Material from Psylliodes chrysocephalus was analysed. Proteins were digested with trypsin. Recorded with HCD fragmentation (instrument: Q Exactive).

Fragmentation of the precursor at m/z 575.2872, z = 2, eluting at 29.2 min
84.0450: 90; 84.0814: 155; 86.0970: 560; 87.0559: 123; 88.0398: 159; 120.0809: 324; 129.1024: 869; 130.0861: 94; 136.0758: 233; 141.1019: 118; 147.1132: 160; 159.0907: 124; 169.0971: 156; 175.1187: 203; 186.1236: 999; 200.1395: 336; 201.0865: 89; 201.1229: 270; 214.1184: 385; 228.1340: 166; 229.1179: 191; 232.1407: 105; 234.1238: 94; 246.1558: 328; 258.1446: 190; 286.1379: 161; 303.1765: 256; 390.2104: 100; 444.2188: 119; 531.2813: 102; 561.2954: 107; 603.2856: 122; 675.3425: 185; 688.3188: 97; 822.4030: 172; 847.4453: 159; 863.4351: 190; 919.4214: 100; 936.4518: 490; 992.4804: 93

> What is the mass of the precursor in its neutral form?
1148.560 Da, calculated as (m/z − 1.00728) × 2.

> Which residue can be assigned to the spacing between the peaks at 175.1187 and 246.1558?
Spacing 71.0371 -> alanine (A), residue mass 71.0371.

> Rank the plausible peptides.
1) NVNFNSLDAR: firm, 99%

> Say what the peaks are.
a2+	186.1236
Imm-L/I	86.0970
y8+	936.4518
b2+	214.1184
y2+	246.1558
Imm-F	120.0809
internal-SL	201.1229
y1+	175.1187
internal-LD	229.1179
y6+	675.3425
y7+	822.4030
Imm-D	88.0398
a1+	87.0559
y5+	561.2954
y8-NH3+	919.4214

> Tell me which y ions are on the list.
y1, y2, y5, y6, y7 and y8.

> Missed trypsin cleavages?
Zero.

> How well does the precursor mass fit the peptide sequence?
Calculated m/z: 575.2860; error: +2.1 ppm.

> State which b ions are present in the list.
b2.